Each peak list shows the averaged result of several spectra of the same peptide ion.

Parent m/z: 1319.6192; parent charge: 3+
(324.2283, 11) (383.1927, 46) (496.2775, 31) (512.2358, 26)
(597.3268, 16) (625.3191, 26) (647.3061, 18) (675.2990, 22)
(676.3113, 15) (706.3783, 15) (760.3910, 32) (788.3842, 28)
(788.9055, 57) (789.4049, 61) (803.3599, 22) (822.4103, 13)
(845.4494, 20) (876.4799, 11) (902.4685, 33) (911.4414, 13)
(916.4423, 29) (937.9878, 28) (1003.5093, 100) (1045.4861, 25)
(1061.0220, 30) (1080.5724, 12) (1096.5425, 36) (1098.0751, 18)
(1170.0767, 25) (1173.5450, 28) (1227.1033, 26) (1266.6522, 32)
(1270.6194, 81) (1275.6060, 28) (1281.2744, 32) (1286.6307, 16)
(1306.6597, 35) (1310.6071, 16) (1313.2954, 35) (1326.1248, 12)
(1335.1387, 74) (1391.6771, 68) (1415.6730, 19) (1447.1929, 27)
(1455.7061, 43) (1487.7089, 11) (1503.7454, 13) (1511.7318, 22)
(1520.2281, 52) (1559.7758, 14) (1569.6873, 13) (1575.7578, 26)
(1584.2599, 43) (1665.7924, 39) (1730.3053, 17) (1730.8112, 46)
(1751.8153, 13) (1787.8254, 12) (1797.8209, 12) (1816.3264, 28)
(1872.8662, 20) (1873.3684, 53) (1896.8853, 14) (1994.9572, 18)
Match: LPLGDEYQEQ[+0.9840]LESN[+0.9840]FADMANIGGRPGGAITAGC[+57.0215]FLSR, probability 50%; else LPLGDEYQ[+0.9840]EQ[+0.9840]LESNFADMANIGGRPGGAITAGC[+57.0215]FLSR, probability 20%; else LPLGDEYQEQLESN[+0.9840]FADMAN[+0.9840]IGGRPGGAITAGC[+57.0215]FLSR, probability 15%
Localization is not certain.
What each peak is for the leading candidate: 1003.5093 is y20++, 789.4049 is y16++ iso1, 788.9055 is y16++, 383.1927 is PLGD internal, 1096.5425 is y22++, 1306.6597 is y13, 902.4685 is y18++, 760.3910 is y15++, 496.2775 is b5, 1061.0220 is y21++, 916.4423 is b8, 788.3842 is b7, 937.9878 is y19++, 512.2358 is PLGDE internal, 625.3191 is b6, 1170.0767 is y23++, 1045.4861 is b9, 675.2990 is PLGDEY internal, 845.4494 is y17++, 597.3268 is a6, 676.3113 is PLGDEY internal iso1, 1559.7758 is y16-NH3, 911.4414 is y8, 324.2283 is b3

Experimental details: The biological material was derived from Escherichia coli. Dissociation method: HCD.